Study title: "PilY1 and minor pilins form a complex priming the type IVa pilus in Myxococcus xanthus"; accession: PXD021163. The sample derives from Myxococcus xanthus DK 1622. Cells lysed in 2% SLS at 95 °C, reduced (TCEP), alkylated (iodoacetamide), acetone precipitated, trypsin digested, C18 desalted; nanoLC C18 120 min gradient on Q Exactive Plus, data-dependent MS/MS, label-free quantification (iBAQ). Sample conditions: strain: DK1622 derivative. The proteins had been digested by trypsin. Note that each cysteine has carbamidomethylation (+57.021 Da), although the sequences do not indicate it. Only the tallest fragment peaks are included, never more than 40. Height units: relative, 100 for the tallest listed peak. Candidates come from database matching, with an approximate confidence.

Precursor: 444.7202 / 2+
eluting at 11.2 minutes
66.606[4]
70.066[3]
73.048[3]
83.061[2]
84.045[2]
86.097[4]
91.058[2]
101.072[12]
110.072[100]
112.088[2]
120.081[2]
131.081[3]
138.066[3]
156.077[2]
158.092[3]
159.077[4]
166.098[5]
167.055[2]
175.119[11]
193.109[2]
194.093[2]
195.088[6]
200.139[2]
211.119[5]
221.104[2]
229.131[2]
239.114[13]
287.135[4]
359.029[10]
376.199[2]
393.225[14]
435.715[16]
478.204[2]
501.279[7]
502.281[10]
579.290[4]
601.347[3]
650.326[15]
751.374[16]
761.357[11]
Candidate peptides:
  HTAADFAR, probability 99%
Molecular formula: C38H57N13O12; Calculated mass: 887.4250 Da; Mass error: +1.0 ppm; Cleavages seen: 5 of 7; From protein: Uncharacterized protein (MXAN_4289, Q1D4F9); Position in protein: 396-403; Species: Myxococcus xanthus; Observed mass: 887.426 Da
Ion assignments:
mz,ion
110.07,immonium H
751.37,y7
435.72,p-H2O++
650.33,y6
393.23,y3
239.11,b2
175.12,y1
211.12,a2
579.29,y5
158.09,y1-NH3
229.13,y2-NH3
221.10,b2-H2O
120.08,immonium F
112.09,immonium R-NH3
478.20,b5-H2O
376.20,y3-NH3